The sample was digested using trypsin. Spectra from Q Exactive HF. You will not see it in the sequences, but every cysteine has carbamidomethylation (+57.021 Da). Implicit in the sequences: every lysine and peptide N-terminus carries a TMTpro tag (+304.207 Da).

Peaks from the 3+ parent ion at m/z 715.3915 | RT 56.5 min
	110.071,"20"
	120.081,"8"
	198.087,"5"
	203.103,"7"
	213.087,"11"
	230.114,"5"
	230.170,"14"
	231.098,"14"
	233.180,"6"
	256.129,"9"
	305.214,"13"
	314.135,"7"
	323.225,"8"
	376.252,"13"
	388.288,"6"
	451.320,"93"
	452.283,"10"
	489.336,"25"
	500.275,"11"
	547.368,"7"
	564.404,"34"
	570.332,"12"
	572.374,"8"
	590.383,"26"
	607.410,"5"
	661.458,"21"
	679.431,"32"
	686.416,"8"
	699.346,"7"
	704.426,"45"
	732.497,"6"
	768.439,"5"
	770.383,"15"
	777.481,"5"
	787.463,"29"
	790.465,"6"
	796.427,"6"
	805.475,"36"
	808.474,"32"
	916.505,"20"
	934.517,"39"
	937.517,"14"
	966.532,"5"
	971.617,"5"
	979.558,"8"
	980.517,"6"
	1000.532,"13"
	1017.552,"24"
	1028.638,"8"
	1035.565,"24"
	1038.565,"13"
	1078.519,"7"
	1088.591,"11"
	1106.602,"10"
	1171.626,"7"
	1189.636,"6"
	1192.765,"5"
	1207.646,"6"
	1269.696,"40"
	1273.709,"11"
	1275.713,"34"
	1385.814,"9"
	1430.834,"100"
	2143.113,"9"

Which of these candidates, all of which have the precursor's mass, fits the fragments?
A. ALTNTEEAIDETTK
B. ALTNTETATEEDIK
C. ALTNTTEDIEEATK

B fits best.

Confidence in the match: 0.99
Fragment annotation: 451.320 y1; 704.426 b4; 934.517 b6; 805.475 b5; 564.404 y2; 679.431 y3; 808.474 y4; 787.463 b5-H2O; 590.383 b3; 489.336 b2; 1035.565 b7; 1017.552 b7-H2O; 916.505 b6-H2O; 231.098 int TE; 937.517 y5; 376.252 b1; 305.214 cleaved tag; 1038.565 y6; 1088.591 b8-H2O; 213.087 int TE-H2O; 1106.602 b8; 572.374 b3-H2O; 686.416 b4-H2O; 203.103 int TE-CO; 790.465 y4-H2O; 1189.636 b9-H2O; 1207.646 b9; 777.481 a5